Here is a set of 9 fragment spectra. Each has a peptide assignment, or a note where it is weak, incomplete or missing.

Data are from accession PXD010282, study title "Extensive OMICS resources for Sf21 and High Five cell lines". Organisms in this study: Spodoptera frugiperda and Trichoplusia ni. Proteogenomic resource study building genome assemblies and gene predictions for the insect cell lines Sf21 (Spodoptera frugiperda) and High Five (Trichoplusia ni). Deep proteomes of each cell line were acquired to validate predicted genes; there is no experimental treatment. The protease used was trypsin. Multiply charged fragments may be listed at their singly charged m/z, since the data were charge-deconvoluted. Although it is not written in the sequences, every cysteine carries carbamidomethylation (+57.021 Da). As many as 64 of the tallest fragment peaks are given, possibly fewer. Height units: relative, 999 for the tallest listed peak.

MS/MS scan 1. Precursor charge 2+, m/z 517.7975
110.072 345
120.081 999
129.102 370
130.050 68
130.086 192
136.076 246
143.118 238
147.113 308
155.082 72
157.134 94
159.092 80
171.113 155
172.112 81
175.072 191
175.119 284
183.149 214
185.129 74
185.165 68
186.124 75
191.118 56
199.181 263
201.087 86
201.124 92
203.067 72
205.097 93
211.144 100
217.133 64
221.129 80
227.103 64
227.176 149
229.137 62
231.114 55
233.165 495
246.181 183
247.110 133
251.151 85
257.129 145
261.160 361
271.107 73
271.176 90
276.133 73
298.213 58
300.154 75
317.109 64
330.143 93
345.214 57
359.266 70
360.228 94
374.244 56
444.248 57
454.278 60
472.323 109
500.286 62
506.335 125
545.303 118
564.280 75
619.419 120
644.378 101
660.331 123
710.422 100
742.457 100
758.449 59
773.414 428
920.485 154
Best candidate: DSNVIFIVK - 98%
Explained intensity: 30%
Protein match: GATOR complex protein NPRL2 isoform X1 (LOC118269207, A0A9R0D4X3)
Species: Spodoptera frugiperda
What each peak is: 120.081 F immonium; 129.102 y1-H2O; 130.086 y1-NH3; 147.113 y1; 175.072 a2; 203.067 b2; 246.181 y2; 317.109 b3; 359.266 y3; 360.228 internal-VIF; 374.244 internal-IFI; 506.335 y4; 619.419 y5

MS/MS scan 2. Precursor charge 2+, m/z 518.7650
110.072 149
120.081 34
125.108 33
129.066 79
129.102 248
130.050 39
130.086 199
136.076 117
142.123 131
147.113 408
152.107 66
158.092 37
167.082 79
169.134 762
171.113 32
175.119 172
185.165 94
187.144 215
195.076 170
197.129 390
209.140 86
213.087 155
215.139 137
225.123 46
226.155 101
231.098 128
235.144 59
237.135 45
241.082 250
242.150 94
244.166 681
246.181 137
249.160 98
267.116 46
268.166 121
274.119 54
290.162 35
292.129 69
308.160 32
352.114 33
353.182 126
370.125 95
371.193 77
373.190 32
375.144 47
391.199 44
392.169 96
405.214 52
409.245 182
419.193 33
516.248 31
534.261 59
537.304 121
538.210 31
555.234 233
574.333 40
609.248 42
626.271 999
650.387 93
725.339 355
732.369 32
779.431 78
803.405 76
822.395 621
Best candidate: LTPVAYGCR - 98%
Explained intensity: 39%
What each peak is: 136.076 Y immonium; 158.092 y1-NH3; 175.119 y1; 187.144 a2; 197.129 b2-H2O; 215.139 b2; 268.166 internal-PVA; 292.129 internal-AYG; 375.144 y3-NH3; 391.199 internal-VAYG; 392.169 y3; 538.210 y4-NH3; 555.234 y4; 609.248 y5-NH3; 626.271 y5; 725.339 y6; 822.395 y7

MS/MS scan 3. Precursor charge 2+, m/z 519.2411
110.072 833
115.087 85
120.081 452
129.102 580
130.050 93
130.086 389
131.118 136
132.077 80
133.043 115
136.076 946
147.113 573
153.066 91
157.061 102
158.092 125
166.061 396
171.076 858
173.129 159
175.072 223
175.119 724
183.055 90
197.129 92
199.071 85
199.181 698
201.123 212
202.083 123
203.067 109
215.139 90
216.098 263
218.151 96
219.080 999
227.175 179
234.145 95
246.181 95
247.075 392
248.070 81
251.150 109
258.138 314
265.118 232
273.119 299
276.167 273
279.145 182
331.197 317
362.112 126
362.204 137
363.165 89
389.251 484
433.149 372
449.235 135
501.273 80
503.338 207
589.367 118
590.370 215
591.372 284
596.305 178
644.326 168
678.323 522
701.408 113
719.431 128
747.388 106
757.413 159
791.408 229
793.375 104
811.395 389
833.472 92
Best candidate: DMICSNAVK - 75%; alternatively anything else - 25%
What each peak is: 129.102 y1-H2O; 130.086 y1-NH3; 133.043 C(cam) immonium; 147.113 y1; 219.080 a2; 246.181 y2; 247.075 b2; 678.323 y6; 791.408 y7

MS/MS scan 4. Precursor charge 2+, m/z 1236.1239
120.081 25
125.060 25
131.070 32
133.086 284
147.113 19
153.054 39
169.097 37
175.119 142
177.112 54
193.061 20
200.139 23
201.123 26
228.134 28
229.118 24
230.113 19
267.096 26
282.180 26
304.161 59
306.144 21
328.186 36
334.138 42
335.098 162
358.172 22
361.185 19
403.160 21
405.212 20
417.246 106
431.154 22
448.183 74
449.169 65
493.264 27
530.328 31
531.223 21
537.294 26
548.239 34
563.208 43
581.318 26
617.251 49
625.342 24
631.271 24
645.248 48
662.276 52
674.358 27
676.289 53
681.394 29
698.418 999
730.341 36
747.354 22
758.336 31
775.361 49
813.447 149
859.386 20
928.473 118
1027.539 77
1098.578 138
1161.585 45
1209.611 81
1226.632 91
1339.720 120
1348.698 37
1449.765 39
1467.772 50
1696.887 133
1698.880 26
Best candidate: no peptide assigned

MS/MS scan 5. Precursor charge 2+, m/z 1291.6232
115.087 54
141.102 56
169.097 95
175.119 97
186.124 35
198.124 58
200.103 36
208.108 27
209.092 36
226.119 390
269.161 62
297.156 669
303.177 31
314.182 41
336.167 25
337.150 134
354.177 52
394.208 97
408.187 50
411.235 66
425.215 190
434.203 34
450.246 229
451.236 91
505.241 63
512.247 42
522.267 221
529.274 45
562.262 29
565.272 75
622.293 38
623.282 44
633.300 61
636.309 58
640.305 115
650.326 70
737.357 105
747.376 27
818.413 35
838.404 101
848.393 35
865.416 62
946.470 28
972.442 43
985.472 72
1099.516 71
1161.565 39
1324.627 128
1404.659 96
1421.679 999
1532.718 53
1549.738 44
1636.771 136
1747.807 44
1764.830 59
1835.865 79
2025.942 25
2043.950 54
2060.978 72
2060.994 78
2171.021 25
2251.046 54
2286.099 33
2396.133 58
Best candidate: PAQPQPQAQSQPPQNFTTADFQR - 90%
Explained intensity: 82%
What each peak is: 141.102 a2; 169.097 b2; 175.119 y1; 198.124 internal-QP-CO; 200.103 internal-AQ; 226.119 internal-QP; 269.161 a3; 297.156 b3; 303.177 y2; 354.177 internal-QPQ; 394.208 b4; 425.215 internal-AQPQ; 450.246 y3; 505.241 b5-NH3; 512.247 internal-PQAQS; 522.267 b5; 565.272 y4; 636.309 y5; 640.305 internal-PQAQSQ; 650.326 internal-PQPQAQ; 737.357 y6; 747.376 b7; 818.413 b8; 838.404 y7; 946.470 b9; 985.472 y8; 1099.516 y9; 1161.565 b11; 1324.627 y11; 1404.659 y12-NH3; 1421.679 y12; 1532.718 y13-NH3; 1549.738 y13; 1636.771 y14; 1747.807 y15-NH3; 1764.830 y15; 1835.865 y16; 2043.950 y18-NH3; 2060.978 y18; 2171.021 y19-H2O; 2286.099 y20; 2396.133 y21-H2O

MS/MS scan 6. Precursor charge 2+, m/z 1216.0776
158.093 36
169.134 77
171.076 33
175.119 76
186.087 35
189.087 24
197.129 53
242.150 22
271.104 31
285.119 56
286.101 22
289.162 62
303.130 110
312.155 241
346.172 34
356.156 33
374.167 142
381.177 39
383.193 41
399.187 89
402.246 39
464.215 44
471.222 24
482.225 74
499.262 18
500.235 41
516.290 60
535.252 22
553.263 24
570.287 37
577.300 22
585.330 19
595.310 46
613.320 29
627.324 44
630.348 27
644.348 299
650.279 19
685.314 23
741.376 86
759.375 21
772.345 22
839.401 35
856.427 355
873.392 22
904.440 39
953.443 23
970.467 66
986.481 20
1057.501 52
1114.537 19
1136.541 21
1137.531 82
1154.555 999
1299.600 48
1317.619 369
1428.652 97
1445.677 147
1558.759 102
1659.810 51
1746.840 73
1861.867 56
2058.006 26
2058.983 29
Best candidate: no peptide assigned

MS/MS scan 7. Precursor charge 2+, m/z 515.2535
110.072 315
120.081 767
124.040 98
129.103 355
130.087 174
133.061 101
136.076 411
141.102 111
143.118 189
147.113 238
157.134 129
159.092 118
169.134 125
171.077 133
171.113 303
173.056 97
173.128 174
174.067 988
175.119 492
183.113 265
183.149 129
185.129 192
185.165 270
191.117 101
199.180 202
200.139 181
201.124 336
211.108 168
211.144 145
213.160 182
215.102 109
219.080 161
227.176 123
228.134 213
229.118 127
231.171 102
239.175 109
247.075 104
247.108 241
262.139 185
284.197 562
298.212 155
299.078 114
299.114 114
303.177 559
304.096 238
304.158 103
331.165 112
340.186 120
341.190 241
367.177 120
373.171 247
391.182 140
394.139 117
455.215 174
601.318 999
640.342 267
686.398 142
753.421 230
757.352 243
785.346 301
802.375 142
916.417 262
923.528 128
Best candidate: none found

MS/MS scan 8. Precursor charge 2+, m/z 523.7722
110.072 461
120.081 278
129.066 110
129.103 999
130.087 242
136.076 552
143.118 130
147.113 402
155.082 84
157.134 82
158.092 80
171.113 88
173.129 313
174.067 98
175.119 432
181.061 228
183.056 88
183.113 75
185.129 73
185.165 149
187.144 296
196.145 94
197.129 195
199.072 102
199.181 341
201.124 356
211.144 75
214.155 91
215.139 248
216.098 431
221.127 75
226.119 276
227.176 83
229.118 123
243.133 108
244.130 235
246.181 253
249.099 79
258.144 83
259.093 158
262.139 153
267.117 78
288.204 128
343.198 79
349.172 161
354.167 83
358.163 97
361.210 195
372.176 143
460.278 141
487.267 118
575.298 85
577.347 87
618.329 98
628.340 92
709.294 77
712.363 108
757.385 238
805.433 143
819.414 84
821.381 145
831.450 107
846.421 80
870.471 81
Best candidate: not identified

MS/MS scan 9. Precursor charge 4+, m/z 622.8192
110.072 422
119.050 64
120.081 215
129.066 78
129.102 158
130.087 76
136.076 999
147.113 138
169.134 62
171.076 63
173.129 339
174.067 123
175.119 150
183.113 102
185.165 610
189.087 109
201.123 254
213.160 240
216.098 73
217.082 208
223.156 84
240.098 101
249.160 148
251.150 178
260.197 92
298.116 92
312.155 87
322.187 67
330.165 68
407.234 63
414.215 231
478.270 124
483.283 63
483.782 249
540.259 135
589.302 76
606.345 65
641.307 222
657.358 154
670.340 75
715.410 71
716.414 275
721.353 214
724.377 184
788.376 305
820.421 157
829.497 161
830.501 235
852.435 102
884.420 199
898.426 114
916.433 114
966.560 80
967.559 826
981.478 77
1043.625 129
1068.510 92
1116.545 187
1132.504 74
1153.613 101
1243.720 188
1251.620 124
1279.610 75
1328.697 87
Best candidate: LVTDLSTPHHAVGYIYDQAM[Oxidation]LK - 90%
Explained intensity: 36%
Protein match: Histone deacetylase 6 isoform X1 (LOC118273545, A0A9R0EZ38)
Species: Spodoptera frugiperda
What each peak is: 110.072 H immonium; 129.102 y1-H2O; 130.087 y1-NH3; 136.076 Y immonium; 147.113 y1; 185.165 a2; 213.160 b2; 260.197 y2; 312.155 internal-TDL-H2O; 330.165 internal-TDL; 407.234 y3; 478.270 y4; 589.302 y5-NH3; 657.358 y6-CH4SO; 721.353 y6; 820.421 y7-CH4SO; 884.420 y7; 1328.697 b13